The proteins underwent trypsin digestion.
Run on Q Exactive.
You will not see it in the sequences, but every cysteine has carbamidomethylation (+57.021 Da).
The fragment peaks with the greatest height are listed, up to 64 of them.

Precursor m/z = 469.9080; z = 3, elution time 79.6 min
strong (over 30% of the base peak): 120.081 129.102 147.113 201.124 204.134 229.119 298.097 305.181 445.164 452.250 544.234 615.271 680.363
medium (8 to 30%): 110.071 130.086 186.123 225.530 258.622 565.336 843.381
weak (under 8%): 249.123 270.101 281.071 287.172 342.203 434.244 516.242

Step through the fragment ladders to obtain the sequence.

Charge 3+ and m/z 469.9080 put the neutral mass of the precursor at 1406.702 Da.

Starting from water plus a proton (19.018), the y series reads from the C-terminus:
y1 147.113: +128.095 = K
y2 204.134: +57.021 = G
y3 305.181: +101.047 = T
y4 452.250: +147.069 = F
y5 565.336: +113.086 = L/I
y6 680.363: +115.027 = D
The whole peptide (MH+) lies 727.35 above the last y ion, matching a gap of unknown composition

Reading from the N-terminal end, the b series starts at a proton (1.007):
b2 298.097: +297.090 = a gap that fits C(+57.02) + H (order open)
b3 445.164: +147.067 = F
b4 544.234: +99.070 = V
b5 615.271: +71.037 = A
b7 843.381: +228.110 = a gap that fits D + L/I, or E + V, or M + P (order open)

Across the two ladders, b 615.271 to the complement of y 680.363: 113.08 = L/I

What the steps support is [297.090 Da]FVALDLFTGK; they leave the rest open. L = Leu or Ile.

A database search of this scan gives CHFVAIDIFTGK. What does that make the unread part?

The gap of 297.090 is C(+57.02)H, calculated 297.090.
Peptide mass: 1406.702 Da (calculated).

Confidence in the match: 0.99
Fragment matches: 147.11 (y1) | 204.13 (y2) | 305.18 (y3) | 452.25 (y4) | 565.34 (y5) | 680.36 (y6) | 298.10 (b2) | 445.16 (b3) | 544.23 (b4) | 615.27 (b5) | 843.38 (b7) | 129.10 (y1-18) | 130.09 (y1-17) | 186.12 (y2-18) | 287.17 (y3-18) | 434.24 (y4-18) | 270.10 (a2) | 516.24 (a4) | 201.12 (int. ID-28) | 229.12 (int. ID) | 249.12 (int. FT) | 342.20 (int. IDI) | 110.07 (imm. H) | 120.08 (imm. F)